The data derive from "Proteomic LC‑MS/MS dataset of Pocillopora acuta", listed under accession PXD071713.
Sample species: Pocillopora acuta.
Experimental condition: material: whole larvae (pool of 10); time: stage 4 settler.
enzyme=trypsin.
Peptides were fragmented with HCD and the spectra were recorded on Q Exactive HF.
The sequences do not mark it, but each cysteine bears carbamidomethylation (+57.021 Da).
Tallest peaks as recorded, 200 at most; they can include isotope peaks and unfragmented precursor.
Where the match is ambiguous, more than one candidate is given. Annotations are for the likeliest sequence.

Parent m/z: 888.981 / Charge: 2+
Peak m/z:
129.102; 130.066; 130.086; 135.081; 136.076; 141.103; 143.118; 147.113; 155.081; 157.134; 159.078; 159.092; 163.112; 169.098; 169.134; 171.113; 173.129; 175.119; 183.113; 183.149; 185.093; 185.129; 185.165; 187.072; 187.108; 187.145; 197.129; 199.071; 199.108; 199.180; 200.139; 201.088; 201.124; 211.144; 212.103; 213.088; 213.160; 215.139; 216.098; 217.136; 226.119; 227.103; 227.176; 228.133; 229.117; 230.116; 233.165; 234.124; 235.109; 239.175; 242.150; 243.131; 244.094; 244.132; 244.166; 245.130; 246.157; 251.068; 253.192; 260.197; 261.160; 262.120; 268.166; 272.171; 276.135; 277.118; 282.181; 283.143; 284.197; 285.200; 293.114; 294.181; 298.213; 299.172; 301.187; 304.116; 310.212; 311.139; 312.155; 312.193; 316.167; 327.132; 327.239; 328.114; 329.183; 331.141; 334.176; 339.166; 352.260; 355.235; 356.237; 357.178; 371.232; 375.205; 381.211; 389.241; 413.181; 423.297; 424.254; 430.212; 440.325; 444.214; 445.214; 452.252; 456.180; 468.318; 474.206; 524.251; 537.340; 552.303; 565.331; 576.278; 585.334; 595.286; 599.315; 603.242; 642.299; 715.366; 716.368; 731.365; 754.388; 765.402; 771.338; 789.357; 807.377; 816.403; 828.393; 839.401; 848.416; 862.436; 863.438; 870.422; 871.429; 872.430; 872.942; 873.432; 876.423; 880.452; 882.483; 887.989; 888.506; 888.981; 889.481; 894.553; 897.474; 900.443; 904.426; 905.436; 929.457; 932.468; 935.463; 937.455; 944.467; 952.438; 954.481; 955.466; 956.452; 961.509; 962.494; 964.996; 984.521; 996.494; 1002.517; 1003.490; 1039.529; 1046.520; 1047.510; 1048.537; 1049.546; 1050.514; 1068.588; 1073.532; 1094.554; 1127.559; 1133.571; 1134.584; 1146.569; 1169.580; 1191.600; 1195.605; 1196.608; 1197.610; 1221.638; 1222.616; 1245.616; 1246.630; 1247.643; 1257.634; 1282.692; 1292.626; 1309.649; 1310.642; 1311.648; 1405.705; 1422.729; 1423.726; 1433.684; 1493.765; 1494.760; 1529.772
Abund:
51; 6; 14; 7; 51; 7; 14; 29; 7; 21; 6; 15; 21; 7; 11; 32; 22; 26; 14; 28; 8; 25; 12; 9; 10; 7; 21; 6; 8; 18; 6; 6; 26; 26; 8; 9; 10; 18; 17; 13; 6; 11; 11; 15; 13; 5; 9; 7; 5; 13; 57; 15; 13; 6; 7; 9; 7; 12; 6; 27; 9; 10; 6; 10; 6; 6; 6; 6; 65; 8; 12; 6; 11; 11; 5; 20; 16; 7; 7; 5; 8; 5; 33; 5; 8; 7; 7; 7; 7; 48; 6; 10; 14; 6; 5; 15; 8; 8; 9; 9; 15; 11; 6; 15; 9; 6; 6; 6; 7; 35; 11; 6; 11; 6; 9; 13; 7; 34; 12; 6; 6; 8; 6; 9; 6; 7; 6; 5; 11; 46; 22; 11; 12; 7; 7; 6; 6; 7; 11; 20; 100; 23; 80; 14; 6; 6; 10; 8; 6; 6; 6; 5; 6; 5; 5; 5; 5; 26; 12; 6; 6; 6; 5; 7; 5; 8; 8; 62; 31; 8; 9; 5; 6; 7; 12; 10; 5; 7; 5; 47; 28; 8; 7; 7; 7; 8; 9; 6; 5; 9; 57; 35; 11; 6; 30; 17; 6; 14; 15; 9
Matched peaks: y1 +K (147.113), y2 +I (260.197), y3 +E (389.241), y4 +Y (552.303), y5 +Y (715.366), y6 +F (862.436), y7 +V (961.509), y8 +S (1048.537), y9 +F (1195.605), y10 +N (1309.649), y11 +L (1422.729), y12 +A (1493.765), b2 +LG (171.113), b3 +L (284.197), b4 +A (355.235), b5 +L (468.318), y1-H2O (129.102), y1-NH3 (130.086), y3-H2O (371.232), y10-NH3 (1292.626), y11-NH3 (1405.705), b6-NH3 (565.331), a2 (143.118), a4 (327.239), a5 (440.325), prec 2+ (888.981), int. GLA (242.150), int. LAL (298.213), int. ALN (299.172), int. FSV-H2O (316.167), int. FSV (334.176), int. LNF (375.205), int. YYE (456.180), int. FYY (474.206), int. FYYE (603.242), imm(Y) (136.076), b3 isotope (285.200), b4 isotope (356.237), y5 isotope (716.368), y6 isotope (863.438), y8 isotope (1049.546), y9 isotope (1196.608), y9 2nd isotope (1197.610), y10 isotope (1310.642), y10 2nd isotope (1311.648), y11 isotope (1423.726), y12 isotope (1494.760)
Shortlist:
1. LGLALNFSVFYYEIK: almost certain
Intensity explained: 42%; Cleavages seen: 13 of 14; Observed mass: 1775.947 Da; Order not shown by the fragments: L1-G2